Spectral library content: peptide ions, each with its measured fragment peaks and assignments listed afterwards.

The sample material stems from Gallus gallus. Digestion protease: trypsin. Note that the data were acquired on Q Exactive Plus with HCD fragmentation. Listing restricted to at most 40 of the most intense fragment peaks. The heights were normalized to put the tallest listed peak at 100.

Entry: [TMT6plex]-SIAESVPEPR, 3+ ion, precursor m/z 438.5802
* 102.055=12% "immonium E"
* 110.071=12%
* 112.087=3% "immonium R-NH3"
* 115.087=5%
* 120.081=7%
* 140.082=4%
* 158.092=5% "y1-NH3+"
* 159.113=4%
* 175.119=25% "y1+"
* 181.060=5%
* 199.071=4%
* 199.108=8% "internal PE-CO"
* 212.139=5%
* 227.102=7% "internal PE"
* 230.170=14% "intact tag"
* 248.179=2%
* 249.636=19% "y4++"
* 254.160=3% "y2-H2O+"
* 255.144=21% "y2-NH3+"
* 272.171=100% "y2+"
* 289.206=3% "a1+"
* 301.208=10%
* 317.201=11% "b1+"
* 376.275=7%
* 401.213=5% "y3+"
* 402.291=6% "a2+"
* 410.270=5%
* 430.285=29% "b2+"
* 473.326=4% "a3+"
* 481.237=3% "y4-NH3+"
* 487.268=2%
* 498.266=86% "y4+"
* 501.322=33% "b3+"
* 602.372=7% "a4+"
* 630.365=43% "b4+"
* 684.367=4% "y6+"
* 689.402=8% "a5+"
* 698.387=3%
* 699.386=42% "b5-H2O+"
* 717.396=40% "b5+"
Reliability: very strong

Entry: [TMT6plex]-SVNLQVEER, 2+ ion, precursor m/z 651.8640
* 100.112=30%
* 101.071=12% "immonium Q"
* 110.072=15%
* 112.087=10% "immonium R-NH3"
* 136.075=8%
* 158.092=9% "y1-NH3+"
* 173.149=12%
* 175.119=52% "y1+"
* 188.159=8%
* 230.169=98% "intact tag"
* 232.141=10%
* 248.180=25%
* 304.160=42% "y2+"
* 315.259=9%
* 317.202=16% "b1+"
* 343.254=13%
* 376.275=27%
* 414.290=8%
* 433.298=7%
* 473.329=7%
* 490.317=24%
* 529.317=57%
* 637.387=18%
* 642.869=17%
* 643.391=15% "b4+"
* 771.453=31% "b5+"
* 774.446=28%
* 870.521=9% "b6+"
* 887.455=8% "y7+"
* 889.464=10%
* 960.506=13%
* 999.565=17% "b7+"
* 1073.576=20%
* 1127.614=8%
* 1128.597=8% "b8+"
* 1130.565=9%
* 1144.625=26%
* 1145.642=37%
* 1147.603=100%
* 1174.589=11%
Reliability: very strong

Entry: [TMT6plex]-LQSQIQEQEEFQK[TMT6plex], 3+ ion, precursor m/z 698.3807
* 101.071=21% "immonium Q"
* 102.055=11% "immonium E"
* 120.081=21% "immonium F"
* 136.076=6%
* 230.170=31% "intact tag"
* 240.097=25% "internal QE-H2O"
* 241.081=27% "internal EE-H2O"
* 242.149=9% "internal QI"
* 258.108=26% "internal QE"
* 259.092=7% "internal EE"
* 270.670=7%
* 279.183=8%
* 334.699=11%
* 343.253=12% "b1+"
* 352.112=8%
* 368.729=7%
* 369.140=13%
* 376.275=69% "y1+"
* 400.245=8%
* 471.312=27% "b2+"
* 487.308=18% "y2-NH3+"
* 504.334=48% "y2+"
* 528.797=8%
* 558.344=19% "b3+"
* 575.369=7%
* 651.402=54% "y3+"
* 658.408=16% "a4+"
* 668.392=8% "b4-H2O+"
* 685.401=7%
* 686.402=100% "b4+"
* 762.428=7% "y4-H2O+"
* 771.488=9% "a5+"
* 780.446=31% "y4+"
* 799.485=56% "b5+"
* 909.486=27% "y5+"
* 927.545=34% "b6+"
* 1020.509=9% "y6-NH3+"
* 1037.537=7% "y6+"
* 1056.590=22% "b7+"
* 1166.583=10% "y7+"
Reliability: very strong

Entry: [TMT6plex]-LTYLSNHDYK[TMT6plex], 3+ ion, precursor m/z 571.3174
* 101.071=8%
* 110.071=70% "immonium H"
* 120.081=6%
* 136.076=18% "immonium Y"
* 166.053=41%
* 175.119=9%
* 230.170=48% "intact tag"
* 248.180=13%
* 253.092=7% "internal HD"
* 279.136=20%
* 315.259=6% "a1+"
* 318.703=8%
* 327.218=14%
* 329.237=8%
* 343.254=9% "b1+"
* 368.736=34%
* 376.275=30% "y1+"
* 382.734=100%
* 396.216=12% "y4++"
* 409.757=6%
* 418.271=30%
* 432.268=32%
* 444.300=16% "b2+"
* 466.298=30%
* 472.297=14%
* 500.273=6%
* 507.288=6%
* 538.792=10%
* 539.345=67%
* 565.645=11% "parent-NH3+++"
* 579.380=15%
* 587.303=6% "b8++"
* 607.364=21% "b3+"
* 636.405=16%
* 654.365=27% "y3+"
* 720.448=17% "b4+"
* 764.461=35%
* 807.486=11% "b5+"
* 863.530=13%
* 921.523=16% "b6+"
Reliability: very strong

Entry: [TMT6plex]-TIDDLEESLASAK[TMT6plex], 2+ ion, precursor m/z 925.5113
* 102.830=17%
* 102.836=26%
* 103.077=11%
* 142.903=11%
* 167.873=11%
* 173.150=13%
* 230.170=100% "intact tag"
* 244.641=12%
* 331.219=37% "b1+"
* 358.232=14%
* 376.276=59% "y1+"
* 444.303=18% "b2+"
* 447.315=36% "y2+"
* 534.348=18% "y3+"
* 559.332=53% "b3+"
* 595.704=14%
* 605.386=38% "y4+"
* 674.356=56% "b4+"
* 718.473=24% "y5+"
* 805.500=33% "y6+"
* 916.494=98% "b6+"
* 1045.531=17% "b7+"
* 1063.573=19% "y8+"
* 1132.563=32% "b8+"
* 1176.683=27% "y9+"
* 1291.701=19% "y10+"
* 1316.681=17% "b10+"
* 1403.702=17% "b11+"
* 1406.733=22% "y11+"
* 1691.861=28%
* 1694.923=23%
Reliability: very strong